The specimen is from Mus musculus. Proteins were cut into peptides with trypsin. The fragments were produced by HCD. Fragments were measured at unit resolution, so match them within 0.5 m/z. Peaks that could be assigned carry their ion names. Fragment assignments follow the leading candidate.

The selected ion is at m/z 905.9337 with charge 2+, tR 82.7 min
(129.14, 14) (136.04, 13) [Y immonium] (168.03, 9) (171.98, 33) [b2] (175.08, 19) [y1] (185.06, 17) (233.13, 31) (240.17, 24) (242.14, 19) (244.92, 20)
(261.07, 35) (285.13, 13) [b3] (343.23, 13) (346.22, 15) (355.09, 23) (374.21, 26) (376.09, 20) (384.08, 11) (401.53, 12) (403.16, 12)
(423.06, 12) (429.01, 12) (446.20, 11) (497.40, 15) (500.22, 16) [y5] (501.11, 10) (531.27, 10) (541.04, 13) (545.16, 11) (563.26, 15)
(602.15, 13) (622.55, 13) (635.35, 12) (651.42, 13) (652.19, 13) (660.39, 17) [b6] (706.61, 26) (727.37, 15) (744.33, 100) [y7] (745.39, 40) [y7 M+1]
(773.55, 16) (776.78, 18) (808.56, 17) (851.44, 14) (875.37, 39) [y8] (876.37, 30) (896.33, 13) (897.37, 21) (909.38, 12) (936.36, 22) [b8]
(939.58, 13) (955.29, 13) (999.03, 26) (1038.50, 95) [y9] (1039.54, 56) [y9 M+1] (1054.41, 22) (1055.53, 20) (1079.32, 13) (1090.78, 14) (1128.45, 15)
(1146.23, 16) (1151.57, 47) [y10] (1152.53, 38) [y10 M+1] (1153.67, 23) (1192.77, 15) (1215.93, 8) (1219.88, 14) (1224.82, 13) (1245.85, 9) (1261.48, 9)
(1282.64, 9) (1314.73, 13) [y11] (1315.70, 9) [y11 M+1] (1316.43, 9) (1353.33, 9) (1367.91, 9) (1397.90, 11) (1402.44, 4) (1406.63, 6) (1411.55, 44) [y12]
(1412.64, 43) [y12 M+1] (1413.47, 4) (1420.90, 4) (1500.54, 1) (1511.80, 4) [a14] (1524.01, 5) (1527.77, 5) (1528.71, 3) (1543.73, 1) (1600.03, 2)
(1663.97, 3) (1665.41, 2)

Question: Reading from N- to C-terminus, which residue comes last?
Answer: Arginine (R)

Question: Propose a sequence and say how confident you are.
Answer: GNIDPYIYMPFGNGPR, probability 99%